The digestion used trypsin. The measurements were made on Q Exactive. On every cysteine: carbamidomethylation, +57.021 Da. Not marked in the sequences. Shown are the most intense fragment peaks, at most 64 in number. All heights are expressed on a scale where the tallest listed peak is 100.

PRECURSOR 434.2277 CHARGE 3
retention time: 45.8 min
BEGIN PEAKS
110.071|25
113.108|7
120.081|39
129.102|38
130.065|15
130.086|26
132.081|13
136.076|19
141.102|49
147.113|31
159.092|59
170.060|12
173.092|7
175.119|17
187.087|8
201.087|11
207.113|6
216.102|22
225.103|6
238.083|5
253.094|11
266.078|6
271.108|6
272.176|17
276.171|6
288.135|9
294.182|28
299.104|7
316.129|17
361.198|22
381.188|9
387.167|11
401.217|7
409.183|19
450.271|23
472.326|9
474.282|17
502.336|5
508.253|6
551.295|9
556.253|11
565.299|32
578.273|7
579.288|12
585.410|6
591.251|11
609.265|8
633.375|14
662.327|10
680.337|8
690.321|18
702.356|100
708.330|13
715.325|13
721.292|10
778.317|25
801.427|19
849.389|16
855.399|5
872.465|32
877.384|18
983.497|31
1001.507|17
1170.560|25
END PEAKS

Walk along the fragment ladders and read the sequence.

The precursor is at m/z 434.2277, its charge is 3+, and its neutral mass is 1299.661 Da.

y ladder (C-terminus first), start = water + proton (19.018):
y1 147.113: +128.095 = K
y2 294.182: +147.069 = F
y? 450.271: +156.089 = maybe R, or G + V; order not shown
y? 565.299: +115.028 = D
y? 702.356: +137.057 = H
y? 801.427: +99.071 = V
y? 872.465: +71.038 = A
y? 1001.507: +129.042 = E
Spacing between the final y ion and MH+: 299.16 = maybe L/I + W; order not shown

These steps get as far as <299.16>EAVHD<156.089>FK, leaving the gaps open.

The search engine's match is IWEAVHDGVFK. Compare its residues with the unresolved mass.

299.16 = IW (calculated 299.163)
156.089 = GV (calculated 156.090)
The whole peptide comes to 1299.661 Da, against 1299.661 measured.

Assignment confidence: secure
Peak assignments: 110.071: immonium H, 120.081: immonium F, 129.102: y1-H2O, 130.086: y1-NH3, 147.113: y1, 159.092: immonium W, 173.092: internal EA-CO, 201.087: internal EA, 253.094: internal HD, 272.176: a2, 276.171: y2-H2O, 288.135: internal WE-CO, 294.182: y2, 316.129: internal WE, 387.167: internal WEA, 401.217: y7^2, 409.183: internal VHDG, 450.271: y4, 565.299: y5, 702.356: y6, 801.427: y7, 872.465: y8, 983.497: y9-H2O, 1001.507: y9, 1170.560: y10-NH3